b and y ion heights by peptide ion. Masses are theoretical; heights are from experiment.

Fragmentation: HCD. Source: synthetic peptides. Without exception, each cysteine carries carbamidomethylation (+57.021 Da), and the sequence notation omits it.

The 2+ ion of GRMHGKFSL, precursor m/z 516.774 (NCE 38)
110.071 35 immonium H
132.102 52 y1
219.134 62 y2
334.176 94 b6²⁺
345.170 14 b3
407.711 100 b7²⁺
451.227 25 b8²⁺
482.229 53 b4
539.251 65 b5
667.346 90 b6
814.414 20 b7

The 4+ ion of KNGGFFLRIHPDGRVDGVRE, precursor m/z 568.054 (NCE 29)
148.060 27 y1
444.238 100 y8²⁺
460.251 7 y4
504.257 2 b5
540.297 4 y14³⁺
550.278 8 y10²⁺
585.830 4 b10²⁺
589.320 3 y15³⁺
603.988 4 b16³⁺
618.808 3 y11²⁺
638.343 2 y16³⁺
657.350 4 y17³⁺
674.347 2 y6
675.350 4 y12²⁺
676.357 32 y18³⁺
691.870 32 b12²⁺
714.371 96 y19³⁺
905.479 32 b16²⁺
1002.496 2 y9

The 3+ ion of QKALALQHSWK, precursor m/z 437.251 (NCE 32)
110.071 53 immonium H
147.113 55 y1
257.161 5 b2
279.145 34 y4²⁺
328.198 6 b3
333.192 47 y2
343.174 7 y5²⁺
399.716 24 y6²⁺
420.224 80 y3
435.235 47 y7²⁺
441.282 1 b4
445.764 1 b8²⁺
491.777 22 y8²⁺
512.319 5 b5
527.296 34 y9²⁺
557.283 100 y4
582.320 5 b10²⁺
591.343 5 y10²⁺
625.403 9 b6
685.342 46 y5
798.426 36 y6
869.463 56 y7
982.547 5 y8
1053.584 1 y9

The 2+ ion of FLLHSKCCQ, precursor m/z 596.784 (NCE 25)
147.076 21 y1
261.160 66 b2
307.107 19 y2
374.244 10 b3
410.165 64 y6²⁺
466.707 100 y7²⁺
467.138 11 y3
511.303 24 b4
523.250 33 y8²⁺
523.749 35 b8²⁺
595.233 11 y4
598.335 12 b5
682.265 70 y5
819.324 74 y6
886.460 16 b7
932.408 42 y7
1046.491 18 b8

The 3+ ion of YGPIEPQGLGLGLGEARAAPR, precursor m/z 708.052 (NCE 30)
175.119 1 y1
221.092 1 b2
272.172 1 y2
318.145 3 b3
321.196 1 y6²⁺
343.209 1 y3
414.228 1 y8²⁺
431.229 2 b4
499.281 1 y10²⁺
555.823 1 y11²⁺
560.271 5 b5
584.333 5 y12²⁺
640.875 1 y13²⁺
641.384 2 y6
669.386 6 y14²⁺
733.415 3 y15²⁺
781.942 100 y16²⁺
785.383 1 b7
827.448 1 y8
846.463 23 y17²⁺
903.005 5 y18²⁺
951.531 2 y19²⁺
980.042 2 y20²⁺

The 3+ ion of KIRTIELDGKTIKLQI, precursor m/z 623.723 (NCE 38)
132.102 41 y1
242.186 25 b2
260.160 15 y2
371.235 25 b6²⁺
373.245 8 y3
398.287 14 b3
427.777 13 b7²⁺
450.797 10 y8²⁺
485.290 21 b8²⁺
501.340 32 y4
513.801 7 b9²⁺
577.848 29 b10²⁺
612.419 14 b5
614.424 8 y5
628.372 50 b11²⁺
629.374 7 y11²⁺
684.914 23 b12²⁺
715.471 19 y6
741.462 74 b6
805.504 11 b14²⁺
854.546 18 b7
969.573 100 b8
1026.594 40 b9
1154.689 12 b10

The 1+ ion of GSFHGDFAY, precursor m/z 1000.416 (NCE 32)
253.118 3 y2
429.188 73 b4
486.210 32 b5
601.237 100 b6
709.294 41 y6
748.305 47 b7
819.342 31 b8
856.362 3 y7

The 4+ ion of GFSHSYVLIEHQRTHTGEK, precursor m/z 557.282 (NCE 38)
147.113 100 y1
205.097 33 b2
333.177 32 y3
434.225 36 y4
547.279 28 y9²⁺
571.283 14 y5
611.800 22 y10²⁺
668.342 44 y11²⁺
679.283 19 b6
724.884 27 y12²⁺
774.418 16 y13²⁺
778.352 24 b7
828.418 14 b14²⁺
891.436 18 b8

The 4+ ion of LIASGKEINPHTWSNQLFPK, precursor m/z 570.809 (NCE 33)
147.113 28 y1
227.175 33 b2
244.166 100 y2
298.213 4 b3
391.234 21 y3
504.318 6 y4
629.322 10 y10²⁺
631.349 6 b12²⁺
632.664 4 y16³⁺
661.674 18 y17³⁺
677.849 13 y11²⁺
679.690 42 b18³⁺
685.353 66 y18³⁺
723.048 13 y19³⁺
734.870 5 y12²⁺
746.420 6 y6
791.412 9 y13²⁺
833.452 17 y7
855.934 7 y14²⁺
1019.531 12 y8
1120.579 15 y9

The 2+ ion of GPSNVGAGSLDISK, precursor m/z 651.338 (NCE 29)
147.113 5 y1
155.081 13 b2
234.145 20 y2
242.114 12 b3
347.229 12 y3
356.156 17 b4
455.225 30 b5
462.256 9 y4
473.764 1 y10²⁺
512.246 3 b6
530.785 1 y11²⁺
574.301 1 y12²⁺
575.340 3 y5
583.283 3 b7
622.828 7 y13²⁺
640.305 1 b8
662.372 4 y6
719.393 24 y7
727.337 1 b9
790.430 14 y8
840.421 1 b10
847.452 100 y9
946.520 14 y10
955.448 2 b11
1060.563 7 y11
1068.532 1 b12
1147.595 9 y12
1155.564 1 b13

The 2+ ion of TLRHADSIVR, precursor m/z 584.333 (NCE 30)
175.119 50 y1
215.139 5 b2
274.187 7 y2
371.240 24 b3
391.201 8 b7²⁺
447.743 7 b8²⁺
474.303 100 y4
589.330 7 y5
660.367 10 y6
694.363 82 b6
797.426 36 y7
894.479 12 b8
993.548 22 b9